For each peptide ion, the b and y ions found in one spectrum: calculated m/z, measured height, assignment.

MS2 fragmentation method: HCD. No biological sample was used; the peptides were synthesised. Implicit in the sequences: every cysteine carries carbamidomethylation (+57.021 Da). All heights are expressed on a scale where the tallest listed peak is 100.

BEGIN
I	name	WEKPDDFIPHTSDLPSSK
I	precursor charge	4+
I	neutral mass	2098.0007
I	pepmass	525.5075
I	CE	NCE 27
MZ,Int.,Ion
147.1128,14,y1
209.6185,14,y4^2
234.1448,10,y2
418.2296,48,y4
422.5365,5,b10^3
486.2433,19,y9^2
531.3137,29,y5
534.7697,100,y10^2
552.6019,67,y15^3
591.3117,10,y11^2
595.3002,24,y16^3
633.3011,5,b10^2
638.3144,67,y17^3
646.3406,19,y6
664.8459,24,y12^2
722.3594,19,y13^2
733.3727,38,y7
779.8728,5,y14^2
784.8544,19,b13^2
828.3992,71,y15^2
834.4203,48,y8
918.3992,14,b7
1031.4833,5,b8
1068.5320,29,y10
END

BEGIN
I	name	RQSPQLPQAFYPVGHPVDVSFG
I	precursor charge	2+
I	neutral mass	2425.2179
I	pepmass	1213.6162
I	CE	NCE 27
MZ,Int.,Ion
710.3944,31,b6
720.3563,62,y7
853.9417,23,b15^2
914.4366,23,y9
952.0023,23,b17^2
1006.5428,15,b9
1009.5157,100,b18^2
1059.0499,62,b19^2
1102.5660,15,b20^2
1110.5579,46,y11
1153.6113,23,b10
1176.1002,15,b21^2
1273.6212,15,y12
1316.6746,46,b11
1512.7958,15,b13
1706.8761,38,b15
END

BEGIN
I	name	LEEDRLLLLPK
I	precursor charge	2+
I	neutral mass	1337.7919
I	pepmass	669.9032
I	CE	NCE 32
MZ,Int.,Ion
147.1128,12,y1
243.1339,3,b2
244.1656,100,y2
357.2496,9,y3
378.6980,2,b6^2
426.8051,3,y7^2
435.2400,3,b7^2
470.3337,2,y4
484.3186,3,y8^2
491.7820,2,b8^2
548.8398,3,y9^2
613.3611,2,y10^2
643.3046,3,b5
756.3887,4,b6
852.6029,1,y7
869.4727,16,b7
982.5568,47,b8
1095.6409,84,b9
END

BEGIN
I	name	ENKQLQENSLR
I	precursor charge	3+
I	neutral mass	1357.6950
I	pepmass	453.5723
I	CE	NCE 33
MZ,Int.,Ion
175.1190,55,y1
188.1212,1,y3^2
244.0928,4,b2
288.2030,17,y2
371.1981,16,b6^2
372.1878,5,b3
375.2350,47,y3
489.2780,85,y4
500.2463,17,b4
558.3120,7,y9^2
613.3304,8,b5
615.3335,3,y10^2
618.3206,100,y5
741.3890,2,b6
746.3792,17,y6
859.4632,10,y7
987.5218,6,y8
END

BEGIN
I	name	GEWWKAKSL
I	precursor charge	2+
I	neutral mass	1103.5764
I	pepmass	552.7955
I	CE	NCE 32
MZ,Int.,Ion
132.1019,27,y1
187.0713,36,b2
219.1339,68,y2
347.2289,28,y3
366.7238,5,y6^2
373.1506,55,b3
418.2660,39,y4
443.7321,2,b7^2
459.7634,60,y7^2
487.2481,19,b8^2
524.2847,8,y8^2
546.3610,96,y5
559.2300,13,b4
687.3250,6,b5
732.4403,100,y6
758.3621,32,b6
886.4570,19,b7
918.5196,35,y7
973.4890,6,b8
END

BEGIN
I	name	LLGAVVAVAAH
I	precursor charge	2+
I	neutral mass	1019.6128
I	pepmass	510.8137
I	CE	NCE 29
MZ,Int.,Ion
156.0768,29,y1
227.1139,17,y2
227.1754,40,b2
284.1969,30,b3
298.1510,22,y3
397.2194,19,y4
454.3024,12,b5
468.2565,28,y5
567.3250,47,y6
666.3933,32,y7
794.4519,100,y9
END

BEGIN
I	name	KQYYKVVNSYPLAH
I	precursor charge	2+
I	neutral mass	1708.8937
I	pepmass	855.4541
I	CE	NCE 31
MZ,Int.,Ion
156.0768,100,y1
227.1139,51,y2
257.1608,7,b2
340.1979,5,y3
420.2242,13,b3
437.2507,73,y4
564.3140,3,y10^2
583.2875,12,b4
600.3140,10,y5
637.3324,2,b10^2
685.8588,4,b11^2
687.3461,7,y6
711.3824,12,b5
727.3774,6,y12^2
742.4008,5,b12^2
777.9194,6,b13^2
791.4066,10,y13^2
801.3890,14,y7
810.4509,14,b6
900.4574,20,y8
909.5193,11,b7
999.5258,15,y9
1023.5622,5,b8
1110.5942,5,b9
1127.6207,15,y10
1273.6576,24,b10
1290.6841,8,y11
1453.7474,13,y12
1483.7944,5,b12
1554.8315,13,b13
END

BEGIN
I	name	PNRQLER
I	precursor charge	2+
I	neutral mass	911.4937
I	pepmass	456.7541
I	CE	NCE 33
MZ,Int.,Ion
175.1190,100,y1
212.1030,12,b2
248.6350,2,b4^2
304.1616,7,y2
305.1770,4,b5^2
351.2063,7,y5^2
368.2041,12,b3
369.6983,6,b6^2
408.2278,10,y6^2
417.2456,9,y3
496.2627,8,b4
545.3042,20,y4
609.3467,8,b5
738.3893,47,b6
END

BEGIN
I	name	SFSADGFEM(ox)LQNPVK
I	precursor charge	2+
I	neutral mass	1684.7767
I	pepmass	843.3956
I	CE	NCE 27
MZ,Int.,Ion
147.1128,42,y1
235.1077,35,b2
322.1397,31,b3
343.2340,100,y3
457.2769,50,y4
508.2038,12,b5
585.3355,19,y5
698.4196,27,y6
726.3454,19,y13^2
845.4550,19,y7
974.4976,35,y8
1121.5659,15,y9
1178.5874,31,y10
1293.6144,38,y11
1364.6515,12,y12
1451.6835,15,y13
END

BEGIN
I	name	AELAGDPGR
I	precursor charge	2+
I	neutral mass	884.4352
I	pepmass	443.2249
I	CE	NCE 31
MZ,Int.,Ion
175.1190,5,y1
201.0870,36,b2
314.1711,8,b3
329.1932,100,y3
444.2201,1,y4
501.2416,15,y5
572.2787,25,y6
685.3628,18,y7
END

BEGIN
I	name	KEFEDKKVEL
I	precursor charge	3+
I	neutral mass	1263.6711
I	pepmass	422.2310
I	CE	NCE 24
MZ,Int.,Ion
132.1019,48,y1
258.1448,3,b2
261.1445,4,y2
308.7050,40,y5^2
360.2129,4,y3
366.2185,92,y6^2
389.1925,3,b6^2
405.2133,7,b3
453.2400,5,b7^2
488.3079,17,y4
502.7742,23,b8^2
504.2740,29,y8^2
534.2559,23,b4
567.2955,58,b9^2
568.7953,100,y9^2
616.4028,7,y5
649.2828,26,b5
731.4298,11,y6
777.3777,3,b6
860.4724,4,y7
END

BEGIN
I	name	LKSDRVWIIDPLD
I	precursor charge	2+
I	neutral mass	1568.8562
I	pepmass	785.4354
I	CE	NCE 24
MZ,Int.,Ion
242.1863,5,b2
247.1288,5,y2
344.1816,100,y3
444.2453,2,b4
459.2086,44,y4
499.7927,2,b8^2
572.2926,7,y5
613.8482,22,b10^2
662.3746,22,b11^2
685.3767,5,y6
699.4148,5,b6
718.9166,27,b12^2
885.4941,12,b7
998.5782,15,b8
1111.6622,37,b9
1226.6892,66,b10
1328.6844,10,y11
END

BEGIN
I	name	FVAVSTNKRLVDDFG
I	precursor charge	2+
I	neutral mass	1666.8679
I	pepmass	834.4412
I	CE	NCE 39
MZ,Int.,Ion
223.1077,6,y2
247.1441,100,b2
318.1812,43,b3
626.3200,3,y11^2
723.3910,2,b13^2
821.4152,6,y7
949.5101,5,y8
1063.5531,6,y9
1164.6007,11,y10
1251.6328,37,y11
1350.7012,12,y12
1421.7383,26,y13
END

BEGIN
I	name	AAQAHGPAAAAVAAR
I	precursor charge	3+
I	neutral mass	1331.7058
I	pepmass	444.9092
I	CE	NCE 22
MZ,Int.,Ion
143.0815,25,b2
175.1190,5,y1
208.6344,16,y4^2
244.1530,15,y5^2
246.1561,12,y2
271.1401,3,b3
279.6715,15,y6^2
315.1901,4,y7^2
317.1588,4,b7^2
317.1932,82,y3
352.6774,25,b8^2
388.1959,56,b9^2
416.2616,98,y4
423.7145,65,b10^2
459.2330,35,b11^2
479.2361,4,b5
487.2987,100,y5
496.2752,9,y11^2
508.7672,6,b12^2
531.7938,15,y12^2
536.2576,4,b6
544.2858,2,b13^2
558.3358,44,y6
595.8231,41,y13^2
629.3729,15,y7
631.3416,14,y14^2
633.3104,5,b7
700.4100,4,y8
704.3475,30,b8
775.3846,59,b9
797.4628,2,y9
846.4217,36,b10
854.4843,4,y10
917.4588,31,b11
END